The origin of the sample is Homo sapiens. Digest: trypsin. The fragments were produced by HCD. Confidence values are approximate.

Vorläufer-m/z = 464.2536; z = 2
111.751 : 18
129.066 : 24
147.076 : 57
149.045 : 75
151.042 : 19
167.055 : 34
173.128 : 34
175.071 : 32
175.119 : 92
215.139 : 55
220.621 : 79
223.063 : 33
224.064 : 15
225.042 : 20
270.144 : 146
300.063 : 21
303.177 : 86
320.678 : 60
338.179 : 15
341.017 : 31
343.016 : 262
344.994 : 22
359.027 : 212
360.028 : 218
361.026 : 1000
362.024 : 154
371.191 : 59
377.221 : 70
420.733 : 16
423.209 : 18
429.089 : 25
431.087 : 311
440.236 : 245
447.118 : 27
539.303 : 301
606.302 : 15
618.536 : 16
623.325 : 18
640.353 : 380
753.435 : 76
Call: SSLTVHQR [confident]
Modified residues: none; Molecular formula: C38H66N14O13; Error: -0.8 ppm; Intensity explained: 38%; Stretches of unproven order: none
Peak labels:
111.751 : 18 "?"
129.066 : 24 "?"
147.076 : 57 "a2"
149.045 : 75 "?"
151.042 : 19 "?"
167.055 : 34 "?"
173.128 : 34 "?"
175.071 : 32 "b2"
175.119 : 92 "y1"
215.139 : 55 "?"
220.621 : 79 "?"
223.063 : 33 "?"
224.064 : 15 "?"
225.042 : 20 "?"
270.144 : 146 "b3-H2O"
300.063 : 21 "?"
303.177 : 86 "y2"
320.678 : 60 "y5²⁺"
338.179 : 15 "TVH internal"
341.017 : 31 "?"
343.016 : 262 "?"
344.994 : 22 "?"
359.027 : 212 "?"
360.028 : 218 "?"
361.026 : 1000 "?"
362.024 : 154 "?"
371.191 : 59 "b4-H2O"
377.221 : 70 "y6²⁺"
420.733 : 16 "y7²⁺"
423.209 : 18 "y3-NH3"
429.089 : 25 "?"
431.087 : 311 "?"
440.236 : 245 "y3"
447.118 : 27 "?"
539.303 : 301 "y4"
606.302 : 15 "?"
618.536 : 16 "?"
623.325 : 18 "y5-NH3"
640.353 : 380 "y5"
753.435 : 76 "y6"